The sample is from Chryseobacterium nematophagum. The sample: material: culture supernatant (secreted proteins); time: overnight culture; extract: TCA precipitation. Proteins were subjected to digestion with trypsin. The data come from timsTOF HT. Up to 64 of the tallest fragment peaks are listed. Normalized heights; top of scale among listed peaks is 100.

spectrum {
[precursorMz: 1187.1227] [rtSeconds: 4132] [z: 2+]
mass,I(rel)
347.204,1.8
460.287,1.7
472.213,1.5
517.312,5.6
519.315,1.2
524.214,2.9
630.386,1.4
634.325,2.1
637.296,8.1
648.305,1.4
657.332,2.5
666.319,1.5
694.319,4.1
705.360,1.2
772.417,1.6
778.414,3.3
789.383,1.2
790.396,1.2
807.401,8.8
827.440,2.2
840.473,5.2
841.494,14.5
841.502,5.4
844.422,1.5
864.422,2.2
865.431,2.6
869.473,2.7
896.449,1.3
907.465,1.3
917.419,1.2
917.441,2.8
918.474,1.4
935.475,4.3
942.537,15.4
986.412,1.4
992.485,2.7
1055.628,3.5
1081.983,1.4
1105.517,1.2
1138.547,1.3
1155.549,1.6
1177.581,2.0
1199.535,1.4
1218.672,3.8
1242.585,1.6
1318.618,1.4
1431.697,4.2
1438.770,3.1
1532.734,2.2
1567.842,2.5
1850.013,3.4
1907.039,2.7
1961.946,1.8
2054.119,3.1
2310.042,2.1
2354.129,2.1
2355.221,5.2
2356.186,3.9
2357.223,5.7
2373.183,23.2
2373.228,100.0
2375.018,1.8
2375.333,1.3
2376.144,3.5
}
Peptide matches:
- GFDFGIGLGAGYYITPNIGLTAR: 99%
Molecular formula: C111H165N27O31
Theoretical neutral mass: 2372.2165 Da
Precursor error: +6.1 ppm
Share of listed intensity explained: 68%
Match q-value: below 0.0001
Protein: PorT family protein (D1632_11095, A0A3M7LBI4)
Taxon: Chryseobacterium nematophagum
Neutral mass: 2372.231 Da
Assignments: 347.204 y3, 460.287 y4, 517.312 y5, 524.214 b5, 630.386 y6, 637.296 b6, 694.319 b7, 789.383 b8-H2O, 807.401 b8, 840.473 y16++, 841.494 y8, 864.422 b9, 907.465 a10, 917.441 b10-H2O, 935.475 b10, 942.537 y9, 992.485 b11, 1055.628 y10, 1155.549 b12, 1218.672 y11, 1318.618 b13, 1431.697 b14, 1438.770 y13, 1532.734 b15, 1850.013 y18, 1907.039 y19, 2054.119 y20, 2373.228 precursor